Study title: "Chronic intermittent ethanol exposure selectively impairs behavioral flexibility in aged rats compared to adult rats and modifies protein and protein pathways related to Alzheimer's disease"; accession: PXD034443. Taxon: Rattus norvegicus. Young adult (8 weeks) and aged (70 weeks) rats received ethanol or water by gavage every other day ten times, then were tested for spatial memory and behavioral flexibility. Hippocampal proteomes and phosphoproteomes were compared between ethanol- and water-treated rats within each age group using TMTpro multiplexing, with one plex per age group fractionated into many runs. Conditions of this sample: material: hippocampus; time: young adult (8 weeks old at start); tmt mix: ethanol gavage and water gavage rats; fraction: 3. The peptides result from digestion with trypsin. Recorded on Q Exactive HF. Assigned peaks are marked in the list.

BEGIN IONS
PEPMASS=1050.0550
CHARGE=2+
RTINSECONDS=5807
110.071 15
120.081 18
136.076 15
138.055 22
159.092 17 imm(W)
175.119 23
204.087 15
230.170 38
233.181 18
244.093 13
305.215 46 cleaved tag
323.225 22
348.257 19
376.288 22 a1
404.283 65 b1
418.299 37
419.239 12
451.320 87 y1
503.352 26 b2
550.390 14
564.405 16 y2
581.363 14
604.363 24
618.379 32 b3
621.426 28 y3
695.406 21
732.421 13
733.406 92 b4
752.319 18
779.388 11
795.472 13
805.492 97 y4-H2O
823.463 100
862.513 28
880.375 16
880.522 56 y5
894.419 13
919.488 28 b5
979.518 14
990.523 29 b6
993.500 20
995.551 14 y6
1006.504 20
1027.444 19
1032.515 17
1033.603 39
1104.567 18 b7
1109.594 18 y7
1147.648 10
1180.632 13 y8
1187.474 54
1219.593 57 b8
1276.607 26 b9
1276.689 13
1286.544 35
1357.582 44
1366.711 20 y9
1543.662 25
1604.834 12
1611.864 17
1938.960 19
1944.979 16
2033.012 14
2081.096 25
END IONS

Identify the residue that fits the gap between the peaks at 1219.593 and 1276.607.
The residue matching the gap of 57.014 is glycine (G), residue mass 57.021.

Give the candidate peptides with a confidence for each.
- (tmtpro)-VVDDWANDGW(ox)GLK(tmtpro) | 0.90